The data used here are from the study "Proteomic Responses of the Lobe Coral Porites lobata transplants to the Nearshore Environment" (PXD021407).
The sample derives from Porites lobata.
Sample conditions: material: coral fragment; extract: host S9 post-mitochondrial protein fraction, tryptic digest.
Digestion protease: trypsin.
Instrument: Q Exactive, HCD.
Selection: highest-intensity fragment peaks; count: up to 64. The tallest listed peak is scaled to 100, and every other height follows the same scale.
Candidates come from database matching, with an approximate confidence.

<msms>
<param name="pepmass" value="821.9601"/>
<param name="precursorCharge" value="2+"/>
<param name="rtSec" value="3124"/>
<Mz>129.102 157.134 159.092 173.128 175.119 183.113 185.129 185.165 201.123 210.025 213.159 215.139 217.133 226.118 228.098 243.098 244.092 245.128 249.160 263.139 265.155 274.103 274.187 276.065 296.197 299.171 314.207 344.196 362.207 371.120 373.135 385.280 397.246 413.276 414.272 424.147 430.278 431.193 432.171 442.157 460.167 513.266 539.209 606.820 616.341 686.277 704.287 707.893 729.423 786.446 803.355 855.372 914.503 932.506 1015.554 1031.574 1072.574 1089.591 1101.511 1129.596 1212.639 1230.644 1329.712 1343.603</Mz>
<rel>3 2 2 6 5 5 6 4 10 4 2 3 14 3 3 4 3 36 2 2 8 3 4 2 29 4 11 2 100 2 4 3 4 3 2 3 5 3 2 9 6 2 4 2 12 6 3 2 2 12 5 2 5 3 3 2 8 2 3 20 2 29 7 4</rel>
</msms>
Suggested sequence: VTIVTGGTQGIGEGVVR - 0.99
Modifications: none
Precursor error: +0.4 ppm
Explained intensity: 40%
Protein: 17-beta-hydroxysteroid dehydrogenase 14 (PLOB_00006504, A0ABN8N8Z1)
Protein positions: 12-28
Precursor neutral mass: 1641.906 Da
Order taken from the database: V1-T2, T8-Q9, G12-E13, G14-V15
What each peak is: 173.128 [a(2)], 175.119 [y(1)], 183.113 [b(2)-H2O], 201.123 [b(2)], 244.092 [GEG internal], 274.187 [y(2)], 296.197 [b(3)-H2O], 299.171 [QGI internal], 314.207 [b(3)], 385.280 [a(4)], 413.276 [b(4)], 430.278 [y(4)], 606.820 [y(13)-H2O^2+], 616.341 [y(6)], 786.446 [y(8)], 914.503 [b(10)], 1015.554 [y(10)], 1072.574 [y(11)], 1129.596 [y(12)], 1212.639 [y(13)-H2O], 1230.644 [y(13)], 1329.712 [y(14)]